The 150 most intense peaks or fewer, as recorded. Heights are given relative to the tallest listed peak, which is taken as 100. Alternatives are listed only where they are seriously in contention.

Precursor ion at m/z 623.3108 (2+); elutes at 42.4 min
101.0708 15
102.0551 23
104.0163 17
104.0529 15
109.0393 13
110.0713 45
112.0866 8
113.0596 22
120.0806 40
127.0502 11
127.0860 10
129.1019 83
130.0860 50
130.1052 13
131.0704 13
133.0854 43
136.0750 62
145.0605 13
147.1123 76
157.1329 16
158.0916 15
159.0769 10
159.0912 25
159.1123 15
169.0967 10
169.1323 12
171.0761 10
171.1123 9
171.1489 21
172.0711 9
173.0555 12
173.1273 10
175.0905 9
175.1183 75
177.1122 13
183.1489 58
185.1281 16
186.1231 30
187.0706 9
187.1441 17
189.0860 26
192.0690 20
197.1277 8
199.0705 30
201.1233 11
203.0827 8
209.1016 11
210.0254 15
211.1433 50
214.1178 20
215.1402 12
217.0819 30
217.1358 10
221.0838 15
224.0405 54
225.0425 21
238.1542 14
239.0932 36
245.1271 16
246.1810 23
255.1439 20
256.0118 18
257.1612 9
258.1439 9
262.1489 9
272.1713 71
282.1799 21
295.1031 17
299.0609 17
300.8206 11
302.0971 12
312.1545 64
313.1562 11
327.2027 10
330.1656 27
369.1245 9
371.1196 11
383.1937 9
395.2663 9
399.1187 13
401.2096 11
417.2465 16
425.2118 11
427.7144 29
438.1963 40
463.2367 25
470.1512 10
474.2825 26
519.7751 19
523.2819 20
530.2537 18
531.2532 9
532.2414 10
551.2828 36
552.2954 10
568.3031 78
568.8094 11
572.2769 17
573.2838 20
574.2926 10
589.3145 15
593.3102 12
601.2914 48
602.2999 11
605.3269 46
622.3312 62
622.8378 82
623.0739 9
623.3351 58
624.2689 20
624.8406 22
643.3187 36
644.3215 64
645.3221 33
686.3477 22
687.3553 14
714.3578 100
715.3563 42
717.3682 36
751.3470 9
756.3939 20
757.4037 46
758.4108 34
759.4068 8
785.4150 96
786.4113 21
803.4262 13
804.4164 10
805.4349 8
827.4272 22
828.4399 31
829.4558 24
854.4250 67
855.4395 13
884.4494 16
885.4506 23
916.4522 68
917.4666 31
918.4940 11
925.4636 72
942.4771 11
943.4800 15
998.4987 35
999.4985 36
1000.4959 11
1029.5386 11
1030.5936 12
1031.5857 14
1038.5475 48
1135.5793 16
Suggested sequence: DTLMALAEEPR (firm)
Modified residues: none | Chemical formula: C52H88N14O19S | Mass error: -0.0 ppm | Matched intensity: 19% | Bond coverage: 9 of 10 | Precursor neutral mass: 1244.607 Da | Residues the ladder does not order: D1-T2
Peak assignments:
y(1): 175.12
y(2): 272.17
y(3): 401.21
y(4): 530.25
y(5): 601.29
y(7): 785.42
y(8): 916.45
y(9): 1029.54
b(2): 217.08
b(3): 330.17
b(5): 532.24
y(1)-NH3: 158.09
y(2)-NH3: 255.14
b(2)-H2O: 199.07
b(3)-H2O: 312.15
a(2): 189.09
Imm-E: 102.06
Imm-M: 104.05
Imm-R-NH3: 112.09
b(3)-H2O M+1: 313.16
y(4) M+1: 531.25
y(5) M+1: 602.30
y(7) M+1: 786.41

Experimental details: The digestion used trypsin. The instrument was Q Exactive HF.